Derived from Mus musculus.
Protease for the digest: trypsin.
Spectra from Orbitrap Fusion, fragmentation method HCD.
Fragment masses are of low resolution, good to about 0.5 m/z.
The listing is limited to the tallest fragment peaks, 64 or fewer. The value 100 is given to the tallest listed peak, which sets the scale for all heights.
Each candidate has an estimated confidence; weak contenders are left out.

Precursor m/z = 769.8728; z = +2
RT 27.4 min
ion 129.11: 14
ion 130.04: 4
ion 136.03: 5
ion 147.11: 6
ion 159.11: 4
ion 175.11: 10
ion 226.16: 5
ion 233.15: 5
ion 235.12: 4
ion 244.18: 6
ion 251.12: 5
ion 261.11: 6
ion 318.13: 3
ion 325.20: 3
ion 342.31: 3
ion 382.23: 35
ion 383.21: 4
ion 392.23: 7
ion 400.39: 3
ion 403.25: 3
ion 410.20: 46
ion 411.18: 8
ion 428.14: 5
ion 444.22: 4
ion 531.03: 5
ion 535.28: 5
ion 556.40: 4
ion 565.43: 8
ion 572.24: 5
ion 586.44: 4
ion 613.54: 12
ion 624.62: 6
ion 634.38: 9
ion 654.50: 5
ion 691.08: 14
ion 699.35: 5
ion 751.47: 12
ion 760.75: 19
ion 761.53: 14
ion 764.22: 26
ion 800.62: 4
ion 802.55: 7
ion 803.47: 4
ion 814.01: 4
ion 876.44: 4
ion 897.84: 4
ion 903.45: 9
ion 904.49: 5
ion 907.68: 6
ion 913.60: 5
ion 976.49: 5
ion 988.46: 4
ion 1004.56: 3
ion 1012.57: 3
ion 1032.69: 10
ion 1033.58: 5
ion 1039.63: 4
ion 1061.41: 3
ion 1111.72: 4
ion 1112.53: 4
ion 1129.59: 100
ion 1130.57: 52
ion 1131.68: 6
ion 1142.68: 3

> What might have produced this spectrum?
#1 SAGGHPETGPLGSLCR: confident

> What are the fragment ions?
175.11  y1
535.28  y5
802.55  y8
903.45  y9
1032.69  y10
1129.59  y11
565.43  y11 2+
691.08  y14 2+
159.11  b2
410.20  b5
1004.56  b11
1061.41  b12
261.11  y2-NH3
392.23  b5-H2O
382.23  a5
976.49  a11
760.75  prec-H2O 2+
411.18  b5 13C
803.47  y8 13C
904.49  y9 13C
1130.57  y11 13C